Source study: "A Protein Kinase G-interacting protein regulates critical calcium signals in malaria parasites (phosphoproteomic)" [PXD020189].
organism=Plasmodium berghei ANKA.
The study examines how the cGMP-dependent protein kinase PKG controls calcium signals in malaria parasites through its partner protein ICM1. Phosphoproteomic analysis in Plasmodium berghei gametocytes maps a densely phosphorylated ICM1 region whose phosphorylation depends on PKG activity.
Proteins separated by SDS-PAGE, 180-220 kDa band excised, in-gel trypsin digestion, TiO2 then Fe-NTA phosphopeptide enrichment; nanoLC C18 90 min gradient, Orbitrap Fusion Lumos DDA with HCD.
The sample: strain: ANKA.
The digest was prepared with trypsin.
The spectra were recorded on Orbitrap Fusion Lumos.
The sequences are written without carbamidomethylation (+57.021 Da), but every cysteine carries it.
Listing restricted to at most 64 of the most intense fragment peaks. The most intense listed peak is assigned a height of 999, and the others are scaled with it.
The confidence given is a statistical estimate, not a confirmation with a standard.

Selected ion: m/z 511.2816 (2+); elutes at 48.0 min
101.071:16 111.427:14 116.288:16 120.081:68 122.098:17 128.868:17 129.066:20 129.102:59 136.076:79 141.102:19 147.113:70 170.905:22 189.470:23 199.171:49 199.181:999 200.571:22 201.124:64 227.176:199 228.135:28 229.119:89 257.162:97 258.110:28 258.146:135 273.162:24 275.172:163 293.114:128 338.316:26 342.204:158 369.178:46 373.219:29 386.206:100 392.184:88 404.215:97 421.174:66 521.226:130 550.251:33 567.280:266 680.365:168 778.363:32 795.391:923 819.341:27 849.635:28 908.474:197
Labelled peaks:
101.071	imm Q
129.102	y1-H2O
136.076	imm Y
147.113	y1
199.181	a2
201.124	internal ID-CO
227.176	b2
229.119	internal ID
257.162	y2-H2O
258.110	internal EQ
258.146	y2-NH3
275.172	y2
293.114	internal YE
342.204	b3
386.206	y3-H2O
392.184	internal DIY
404.215	y3
421.174	internal YEQ
521.226	internal DIYE
550.251	y4-NH3
567.280	y4
680.365	y5
778.363	y6-NH3
795.391	y6
908.474	y7
Call: LIDIYEQK
How sure: 0.99
Formula: C47H76N10O15
Theoretical neutral mass: 1020.5492 Da
Explained intensity: 90%
Neutral mass: 1020.549 Da
Order not shown by the fragments: none